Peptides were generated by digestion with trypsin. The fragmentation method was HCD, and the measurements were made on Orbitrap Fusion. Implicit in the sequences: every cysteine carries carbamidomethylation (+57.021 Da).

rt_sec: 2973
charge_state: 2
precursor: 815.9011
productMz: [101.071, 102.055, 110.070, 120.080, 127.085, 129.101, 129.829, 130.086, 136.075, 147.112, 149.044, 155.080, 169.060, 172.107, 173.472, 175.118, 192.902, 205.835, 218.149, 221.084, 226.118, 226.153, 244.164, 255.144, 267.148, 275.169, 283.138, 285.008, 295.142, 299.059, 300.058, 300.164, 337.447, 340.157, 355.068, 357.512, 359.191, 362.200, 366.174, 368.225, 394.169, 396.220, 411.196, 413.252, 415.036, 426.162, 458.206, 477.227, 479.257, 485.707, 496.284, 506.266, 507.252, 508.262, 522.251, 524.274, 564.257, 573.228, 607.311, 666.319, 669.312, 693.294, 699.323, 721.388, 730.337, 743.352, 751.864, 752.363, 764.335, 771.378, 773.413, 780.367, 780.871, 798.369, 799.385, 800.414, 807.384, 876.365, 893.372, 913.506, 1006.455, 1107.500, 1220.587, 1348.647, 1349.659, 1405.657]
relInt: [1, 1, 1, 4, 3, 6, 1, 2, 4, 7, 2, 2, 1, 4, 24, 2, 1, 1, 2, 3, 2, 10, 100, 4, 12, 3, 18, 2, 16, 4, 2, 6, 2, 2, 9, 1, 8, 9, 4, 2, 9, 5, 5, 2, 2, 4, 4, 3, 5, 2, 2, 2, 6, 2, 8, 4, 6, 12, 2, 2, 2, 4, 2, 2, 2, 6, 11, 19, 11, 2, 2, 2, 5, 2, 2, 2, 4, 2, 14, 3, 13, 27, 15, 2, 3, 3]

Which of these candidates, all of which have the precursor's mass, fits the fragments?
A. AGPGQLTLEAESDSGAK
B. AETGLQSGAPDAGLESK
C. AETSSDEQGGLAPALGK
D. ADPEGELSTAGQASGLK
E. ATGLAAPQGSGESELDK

Answer: A
Matching the b and y ions to the spectrum gives 20 for A, 2 for B, 2 for C, 2 for D and 2 for E.

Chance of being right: 0.99
Explained peaks:
101.071 → a2+
102.055 → immonium E
129.101 → y1-H2O+
130.086 → y1-NH3+
147.112 → y1+
218.149 → y2+
226.118 → b3+
255.144 → a4+
275.169 → y3+
283.138 → b4+
340.157 → GPGQ internal
362.200 → y4+
394.169 → b5-NH3+
396.220 → PGQL internal
411.196 → b5+
477.227 → y5+
496.284 → a6+
506.266 → b6-H2O+
507.252 → b6-NH3+
524.274 → b6+
564.257 → y6+
607.311 → b7-H2O+
666.319 → y13-NH3++
693.294 → y7+
721.388 → b8-NH3+
743.352 → y15-NH3++
751.864 → y15++
752.363 → y15++ isotope
764.335 → y8+
771.378 → y16-H2O++
780.367 → y16++
807.384 → precursor-NH3++
876.365 → y9-NH3+
893.372 → y9+
1006.455 → y10+
1107.500 → y11+
1220.587 → y12+
1348.647 → y13+
1349.659 → y13+ isotope
1405.657 → y14+